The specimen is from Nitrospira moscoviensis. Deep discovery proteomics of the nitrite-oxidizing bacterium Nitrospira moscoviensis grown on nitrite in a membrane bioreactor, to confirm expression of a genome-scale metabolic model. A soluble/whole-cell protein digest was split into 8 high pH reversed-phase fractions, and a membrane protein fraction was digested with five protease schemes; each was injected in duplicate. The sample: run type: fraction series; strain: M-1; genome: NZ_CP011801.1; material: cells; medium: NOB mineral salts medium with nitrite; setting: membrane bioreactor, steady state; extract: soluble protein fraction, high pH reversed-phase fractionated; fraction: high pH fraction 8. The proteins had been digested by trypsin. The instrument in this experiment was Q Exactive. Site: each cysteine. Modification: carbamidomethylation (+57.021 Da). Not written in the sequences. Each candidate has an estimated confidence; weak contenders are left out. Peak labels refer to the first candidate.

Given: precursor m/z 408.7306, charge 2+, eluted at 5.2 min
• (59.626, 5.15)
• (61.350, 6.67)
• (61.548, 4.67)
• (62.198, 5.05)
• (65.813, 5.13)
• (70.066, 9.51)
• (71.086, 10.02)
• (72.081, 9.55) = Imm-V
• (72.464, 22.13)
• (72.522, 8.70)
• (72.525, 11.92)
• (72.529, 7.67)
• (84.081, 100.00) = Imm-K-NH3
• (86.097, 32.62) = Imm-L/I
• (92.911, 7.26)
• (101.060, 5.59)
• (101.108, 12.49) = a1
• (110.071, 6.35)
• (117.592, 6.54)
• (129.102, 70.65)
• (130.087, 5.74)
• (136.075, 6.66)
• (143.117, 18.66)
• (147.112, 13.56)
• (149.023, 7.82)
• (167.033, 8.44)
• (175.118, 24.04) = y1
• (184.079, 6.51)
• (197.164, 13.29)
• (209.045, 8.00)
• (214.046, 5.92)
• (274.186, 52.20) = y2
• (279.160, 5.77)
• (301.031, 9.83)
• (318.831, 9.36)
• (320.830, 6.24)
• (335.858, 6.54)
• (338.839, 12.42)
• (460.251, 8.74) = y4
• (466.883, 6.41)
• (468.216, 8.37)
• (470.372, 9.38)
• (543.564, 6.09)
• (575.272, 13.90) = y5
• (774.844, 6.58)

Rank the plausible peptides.
KIDADVR (prob. 99%)

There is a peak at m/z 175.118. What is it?
Peak m/z 175.118 -> y1: the last residue (R), charge 1+.

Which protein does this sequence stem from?
Response regulator, LuxR family (NITMOv2_2539, A0A0K2GED7), residues 128 to 134.

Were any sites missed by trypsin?
n = 1; after K1.

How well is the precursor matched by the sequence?
Using the theoretical m/z of 408.7323, one obtains an error of -4.2 ppm.